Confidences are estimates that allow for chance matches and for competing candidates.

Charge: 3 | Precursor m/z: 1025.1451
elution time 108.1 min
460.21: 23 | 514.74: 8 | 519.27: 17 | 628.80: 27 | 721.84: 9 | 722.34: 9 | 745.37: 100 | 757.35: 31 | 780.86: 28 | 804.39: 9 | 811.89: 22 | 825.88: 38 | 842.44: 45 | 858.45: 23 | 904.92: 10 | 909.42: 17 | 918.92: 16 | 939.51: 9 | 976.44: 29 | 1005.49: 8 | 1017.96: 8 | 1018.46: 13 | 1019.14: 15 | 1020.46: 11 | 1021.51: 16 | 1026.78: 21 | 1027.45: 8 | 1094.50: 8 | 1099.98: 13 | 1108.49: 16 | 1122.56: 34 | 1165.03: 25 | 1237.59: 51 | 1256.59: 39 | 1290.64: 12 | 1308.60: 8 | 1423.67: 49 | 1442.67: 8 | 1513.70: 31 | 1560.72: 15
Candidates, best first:
- SRTDISSGHSIDWAHWDTYIPELAC[Carbamidomethyl]R (prob. 99%)
Molecular formula: C134H197N39O43S
Share of listed intensity explained: 82%
Cleavages seen: 13 of 25
Source protein: Uncharacterized protein (NEMVEDRAFT_v1g243529, A7S8B2)
Protein positions: 231-256
Organism: Nematostella vectensis
Order not fixed by the main ion series: S1-D4, I5-G8, H9-S10, I11-D12, P21-E22, L23-R26
Labelled peaks:
| m/z | ion |
|---|---|
| 460.21 | b4 |
| 514.74 | b10^2+ |
| 519.27 | y4 |
| 628.80 | b12^2+ |
| 721.84 | b13^2+ |
| 722.34 | b13^2+ M+1 |
| 745.37 | y6 |
| 757.35 | b14^2+ |
| 780.86 | y12^2+ |
| 804.39 | b8 |
| 825.88 | b15^2+ |
| 858.45 | y7 |
| 909.42 | y14^2+ |
| 918.92 | b16^2+ |
| 976.44 | b17^2+ |
| 1017.96 | b18-H2O^2+ |
| 1018.46 | b18-H2O^2+ M+1 |
| 1019.14 | precursor-H2O^3+ |
| 1021.51 | y8 |
| 1099.98 | b19-NH3^2+ |
| 1108.49 | b19^2+ |
| 1122.56 | y9 |
| 1165.03 | b20^2+ |
| 1237.59 | y10 |
| 1256.59 | b12 |
| 1423.67 | y11 |
| 1442.67 | b13 |
| 1513.70 | b14 |
| 1560.72 | y12 |

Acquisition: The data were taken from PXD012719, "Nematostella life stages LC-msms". organism=Nematostella vectensis. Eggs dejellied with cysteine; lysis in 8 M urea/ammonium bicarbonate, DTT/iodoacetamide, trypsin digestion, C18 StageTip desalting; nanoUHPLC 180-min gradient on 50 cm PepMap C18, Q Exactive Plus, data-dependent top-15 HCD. enzyme=trypsin. Fragmentation used: HCD.